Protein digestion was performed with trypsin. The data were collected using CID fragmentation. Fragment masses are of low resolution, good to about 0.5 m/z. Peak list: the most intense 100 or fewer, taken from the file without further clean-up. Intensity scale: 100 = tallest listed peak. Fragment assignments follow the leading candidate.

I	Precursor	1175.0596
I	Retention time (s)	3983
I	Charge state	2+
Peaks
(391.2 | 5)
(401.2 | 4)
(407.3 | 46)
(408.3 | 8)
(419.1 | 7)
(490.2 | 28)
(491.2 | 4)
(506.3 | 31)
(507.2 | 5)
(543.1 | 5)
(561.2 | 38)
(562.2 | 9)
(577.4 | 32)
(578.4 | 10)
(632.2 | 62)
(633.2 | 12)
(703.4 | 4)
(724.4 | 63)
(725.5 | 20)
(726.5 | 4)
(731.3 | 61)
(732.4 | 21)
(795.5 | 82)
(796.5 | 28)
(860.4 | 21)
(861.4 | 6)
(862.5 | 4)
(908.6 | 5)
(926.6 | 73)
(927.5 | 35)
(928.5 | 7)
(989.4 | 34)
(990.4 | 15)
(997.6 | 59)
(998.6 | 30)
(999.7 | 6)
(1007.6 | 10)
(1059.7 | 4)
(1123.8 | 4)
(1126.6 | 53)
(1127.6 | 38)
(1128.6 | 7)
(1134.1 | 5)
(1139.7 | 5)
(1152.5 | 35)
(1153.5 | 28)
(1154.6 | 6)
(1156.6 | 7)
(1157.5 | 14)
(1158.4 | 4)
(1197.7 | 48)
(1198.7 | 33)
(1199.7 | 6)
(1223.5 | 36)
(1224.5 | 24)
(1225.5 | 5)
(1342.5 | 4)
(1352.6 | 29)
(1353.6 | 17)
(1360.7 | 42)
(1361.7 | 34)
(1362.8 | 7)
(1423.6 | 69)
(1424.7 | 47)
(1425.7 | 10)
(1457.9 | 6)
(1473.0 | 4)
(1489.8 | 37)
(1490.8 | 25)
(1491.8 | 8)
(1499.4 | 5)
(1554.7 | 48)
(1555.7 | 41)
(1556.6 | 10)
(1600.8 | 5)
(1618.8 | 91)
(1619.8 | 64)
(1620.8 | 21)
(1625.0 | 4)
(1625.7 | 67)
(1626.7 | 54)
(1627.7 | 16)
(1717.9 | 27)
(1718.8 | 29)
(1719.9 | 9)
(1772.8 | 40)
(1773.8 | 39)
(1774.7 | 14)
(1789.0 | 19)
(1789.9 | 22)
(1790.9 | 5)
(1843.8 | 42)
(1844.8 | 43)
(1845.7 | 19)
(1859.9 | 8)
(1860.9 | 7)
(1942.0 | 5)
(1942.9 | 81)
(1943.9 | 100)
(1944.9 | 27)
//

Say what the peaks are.
407.3 (y3 +FLK) | 506.3 (y4 +V) | 577.4 (y5 +A) | 724.4 (y6 +F) | 795.5 (y7 +A) | 926.6 (y8 +M) | 997.6 (y9 +A) | 1126.6 (y10 +E) | 1197.7 (y11 +A) | 1360.7 (y12 +Y) | 1489.8 (y13 +E) | 1618.8 (y14 +E) | 1717.9 (y15 +V) | 1789.0 (y16 +A) | 1859.9 (y17 +A) | 419.1 (b4) | 490.2 (b5 +A) | 561.2 (b6 +A) | 632.2 (b7 +A) | 731.3 (b8 +V) | 860.4 (b9 +E) | 989.4 (b10 +E) | 1152.5 (b11 +Y) | 1223.5 (b12 +A) | 1352.6 (b13 +E) | 1423.6 (b14 +A) | 1554.7 (b15 +M) | 1625.7 (b16 +A) | 1772.8 (b17 +F) | 1843.8 (b18 +A) | 1942.9 (b19 +V) | 908.6 (y8-H2O) | 1600.8 (y14-H2O) | 401.2 (b4-H2O) | 543.1 (b6-H2O) | 391.2 (a4) | 703.4 (a8) | 408.3 (y3 isotope) | 491.2 (b5 isotope) | 507.2 (y4 isotope) | 562.2 (b6 isotope) | 578.4 (y5 isotope) | 633.2 (b7 isotope) | 725.5 (y6 isotope) | 732.4 (b8 isotope) | 796.5 (y7 isotope) | 861.4 (b9 isotope) | 927.5 (y8 isotope) | 990.4 (b10 isotope) | 998.6 (y9 isotope) | 1127.6 (y10 isotope) | 1153.5 (b11 isotope) | 1198.7 (y11 isotope) | 1224.5 (b12 isotope) | 1353.6 (b13 isotope) | 1361.7 (y12 isotope) | 1424.7 (b14 isotope) | 1490.8 (y13 isotope) | 1555.7 (b15 isotope) | 1619.8 (y14 isotope) | 1626.7 (b16 isotope) | 1718.8 (y15 isotope) | 1773.8 (b17 isotope) | 1789.9 (y16 isotope) | 1844.8 (b18 isotope) | 1860.9 (y17 isotope) | 1943.9 (b19 isotope)

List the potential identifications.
{"(-17.03)-QGSYAAAVEEYAEAMAFAVFLK": "99%"}

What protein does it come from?
Uncharacterized protein (CHLRE_12g527850v5, A8J5C3), residues 149 to 170.